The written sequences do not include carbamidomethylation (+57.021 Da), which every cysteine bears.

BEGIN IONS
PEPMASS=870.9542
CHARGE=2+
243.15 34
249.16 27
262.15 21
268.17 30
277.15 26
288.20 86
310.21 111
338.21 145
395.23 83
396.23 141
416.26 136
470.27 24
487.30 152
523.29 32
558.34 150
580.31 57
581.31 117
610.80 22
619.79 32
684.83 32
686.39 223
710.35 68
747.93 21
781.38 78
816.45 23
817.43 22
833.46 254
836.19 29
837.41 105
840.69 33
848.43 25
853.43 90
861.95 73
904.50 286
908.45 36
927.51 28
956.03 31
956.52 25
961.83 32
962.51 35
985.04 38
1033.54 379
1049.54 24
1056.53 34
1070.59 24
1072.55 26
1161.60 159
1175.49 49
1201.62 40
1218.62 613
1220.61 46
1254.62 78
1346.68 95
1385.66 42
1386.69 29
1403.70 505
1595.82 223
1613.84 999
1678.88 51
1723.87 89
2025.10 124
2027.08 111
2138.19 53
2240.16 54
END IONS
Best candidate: (fo)-VPIGQGQEAFQAAQLR
Probability: 90%
PTMs: formylation on the N-terminus | Error: -0.9 ppm | Intensity explained: 77% | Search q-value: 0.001
Annotated peaks:
- 268.17: int. PIG
- 288.20: y2
- 310.21: a3
- 338.21: b3
- 395.23: b4
- 396.23: int. PIGQ
- 416.26: y3
- 470.27: y4-17
- 487.30: y4
- 523.29: b5
- 558.34: y5
- 580.31: b6
- 581.31: y10^2
- 686.39: y6
- 833.46: y7
- 837.41: b8
- 861.95: precursor-18^2
- 904.50: y8
- 908.45: b9
- 1033.54: y9
- 1161.60: y10
- 1218.62: y11
- 1254.62: b12
- 1346.68: y12
- 1403.70: y13
- 1595.82: y15-18
- 1613.84: y15

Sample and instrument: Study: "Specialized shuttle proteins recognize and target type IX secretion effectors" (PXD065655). Source organism: Flavobacterium johnsoniae. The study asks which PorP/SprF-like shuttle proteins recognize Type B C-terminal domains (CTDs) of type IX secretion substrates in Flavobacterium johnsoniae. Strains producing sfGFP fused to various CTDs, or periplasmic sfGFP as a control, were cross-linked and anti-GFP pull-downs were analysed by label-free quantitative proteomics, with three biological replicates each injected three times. Conditions of this sample: strain: CJ1827 (streptomycin-resistant derivative of ATCC 17061); material: cell lysate; medium: Casitone Yeast Extract (CYE); extract: anti-GFP co-immunoprecipitation after DSSO cross-linking. enzyme=trypsin. Spectrometer: Q Exactive Plus. Multiply charged fragments may be listed at their singly charged m/z, since the data were charge-deconvoluted.